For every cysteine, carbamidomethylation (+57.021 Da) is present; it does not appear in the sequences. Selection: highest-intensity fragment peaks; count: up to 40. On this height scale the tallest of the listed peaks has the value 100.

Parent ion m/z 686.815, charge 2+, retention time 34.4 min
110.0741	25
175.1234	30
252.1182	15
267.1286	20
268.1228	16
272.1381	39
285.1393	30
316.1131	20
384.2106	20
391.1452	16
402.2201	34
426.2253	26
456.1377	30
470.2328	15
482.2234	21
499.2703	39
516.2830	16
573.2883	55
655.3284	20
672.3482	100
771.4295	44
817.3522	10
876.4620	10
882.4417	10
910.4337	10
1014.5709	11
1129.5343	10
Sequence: GADDNEVVFHNR (confidence 90%)
Elemental formula: C57H85N19O21; Calculated mass: 1371.6167 Da; Cleavages seen: 5 of 11; Organism: Helicobacter pylori; Measured neutral mass: 1371.615 Da
Peak labels: Imm-H 110.0741, y2-17 272.1381, y3 426.2253, b5-17 456.1377, y4 573.2883, y5-17 655.3284, y5 672.3482, y6 771.4295, y7-18 882.4417, y9 1129.5343

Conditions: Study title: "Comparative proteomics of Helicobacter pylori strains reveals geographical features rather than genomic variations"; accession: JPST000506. Conditions of this sample: organism: Helicobacter pylori. The digestion used trypsin.